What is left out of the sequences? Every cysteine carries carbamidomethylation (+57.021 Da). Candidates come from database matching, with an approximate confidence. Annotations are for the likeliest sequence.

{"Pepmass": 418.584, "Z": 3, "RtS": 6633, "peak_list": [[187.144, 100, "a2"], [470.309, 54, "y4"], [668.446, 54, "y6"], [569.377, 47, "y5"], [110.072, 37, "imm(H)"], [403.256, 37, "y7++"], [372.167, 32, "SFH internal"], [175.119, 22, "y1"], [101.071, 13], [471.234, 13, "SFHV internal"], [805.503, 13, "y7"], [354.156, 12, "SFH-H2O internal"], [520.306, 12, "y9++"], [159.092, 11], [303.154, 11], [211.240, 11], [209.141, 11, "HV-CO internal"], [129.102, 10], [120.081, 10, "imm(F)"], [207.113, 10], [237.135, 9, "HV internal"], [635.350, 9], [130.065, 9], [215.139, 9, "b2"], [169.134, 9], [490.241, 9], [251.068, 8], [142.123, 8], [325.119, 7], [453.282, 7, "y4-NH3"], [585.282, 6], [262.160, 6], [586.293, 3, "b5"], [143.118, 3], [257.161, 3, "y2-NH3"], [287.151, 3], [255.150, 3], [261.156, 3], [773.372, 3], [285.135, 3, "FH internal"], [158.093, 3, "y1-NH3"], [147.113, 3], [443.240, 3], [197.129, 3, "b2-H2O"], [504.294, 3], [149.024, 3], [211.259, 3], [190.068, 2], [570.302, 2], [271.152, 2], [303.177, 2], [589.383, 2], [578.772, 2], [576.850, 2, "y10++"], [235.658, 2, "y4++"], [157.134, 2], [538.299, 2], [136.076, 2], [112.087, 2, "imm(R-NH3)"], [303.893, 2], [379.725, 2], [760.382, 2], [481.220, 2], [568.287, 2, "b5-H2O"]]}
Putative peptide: TISFHVVPVVR
Match confidence: 99%
Alternatives: none in contention
Modified residues: none
Formula: C59H96N16O14
Theoretical neutral mass: 1252.7292 Da
Bonds covered: 7 of 10
From protein: Protein mab-21-like 4 (MAB21L4, Q08AI8)
Species: Homo sapiens

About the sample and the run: Biological source: Homo sapiens. Conditions of this sample: material: stimulated saliva; extract: LysC and trypsin digest; method: nano-LC C18 reversed phase, Q Exactive HF, top12 DDA HCD. Digest: trypsin. Fragmentation | HCD.